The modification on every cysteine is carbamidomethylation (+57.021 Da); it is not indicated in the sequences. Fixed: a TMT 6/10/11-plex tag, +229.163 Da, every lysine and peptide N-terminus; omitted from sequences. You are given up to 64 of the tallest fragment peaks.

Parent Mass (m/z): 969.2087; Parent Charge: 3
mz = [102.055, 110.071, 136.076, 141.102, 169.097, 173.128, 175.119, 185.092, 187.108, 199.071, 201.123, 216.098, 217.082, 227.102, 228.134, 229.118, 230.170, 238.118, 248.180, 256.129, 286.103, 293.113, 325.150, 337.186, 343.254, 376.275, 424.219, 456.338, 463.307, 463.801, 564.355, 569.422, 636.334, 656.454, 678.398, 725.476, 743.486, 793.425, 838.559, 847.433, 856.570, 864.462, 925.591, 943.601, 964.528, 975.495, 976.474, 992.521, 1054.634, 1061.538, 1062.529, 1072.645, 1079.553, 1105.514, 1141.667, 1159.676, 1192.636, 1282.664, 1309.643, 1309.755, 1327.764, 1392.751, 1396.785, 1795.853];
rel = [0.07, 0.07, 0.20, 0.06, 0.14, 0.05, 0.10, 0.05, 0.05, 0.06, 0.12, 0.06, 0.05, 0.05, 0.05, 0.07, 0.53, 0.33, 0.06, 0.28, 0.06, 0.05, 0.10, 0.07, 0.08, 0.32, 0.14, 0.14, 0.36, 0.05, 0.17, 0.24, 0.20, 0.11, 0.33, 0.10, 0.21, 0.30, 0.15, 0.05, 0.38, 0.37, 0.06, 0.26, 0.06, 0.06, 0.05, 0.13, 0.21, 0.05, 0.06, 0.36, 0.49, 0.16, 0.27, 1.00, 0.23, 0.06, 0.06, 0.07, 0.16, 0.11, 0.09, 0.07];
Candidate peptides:
1) LLISSLSESPASVSILSQADNTSK - 0.99
PTMs: only the fixed ones
Elemental formula: C120[13C]8H219N29[15N]2O44
Source protein: IgGFc-binding protein (FCGBP, Q9Y6R7)
Location: 55-78
Taxon: Homo sapiens
Explained peaks:
  376.28 y1
  463.31 y2
  564.36 y3
  678.40 y4
  793.43 y5
  864.46 y6
  992.52 y7
  1079.55 y8
  1192.64 y9
  1392.75 y11
  343.25 b1
  456.34 b2
  569.42 b3
  656.45 b4
  743.49 b5
  856.57 b6
  943.60 b7
  1072.65 b8
  1159.68 b9
  1327.76 b11
  847.43 y6-NH3
  424.22 y6-NH3++
  975.50 y7-NH3
  1061.54 y8-H2O
  1062.53 y8-NH3
  725.48 b5-H2O
  838.56 b6-H2O
  925.59 b7-H2O
  1054.63 b8-H2O
  1141.67 b9-H2O
  1309.76 b11-H2O
  1396.79 b12-H2O
  141.10 PA-CO internal
  169.10 PA internal
  173.13 IS-CO internal
  185.09 SP internal
  187.11 SV internal
  199.07 SE-H2O internal
  201.12 IS internal
  216.10 SQ internal
  217.08 SE internal
  238.12 SPA-H2O internal
  256.13 SPA internal
  102.06 Imm-E
  230.17 intact tag

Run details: The sample was taken from Homo sapiens. Sample conditions: material: esophageal biopsy; multiplexed: Barrett's esophagus, paired adjacent normal and non-Barrett's control biopsies. Protease for the digest: trypsin. Mass spectrometer used: Q Exactive HF-X. Multiply charged fragments may be listed at their singly charged m/z, since the data were charge-deconvoluted.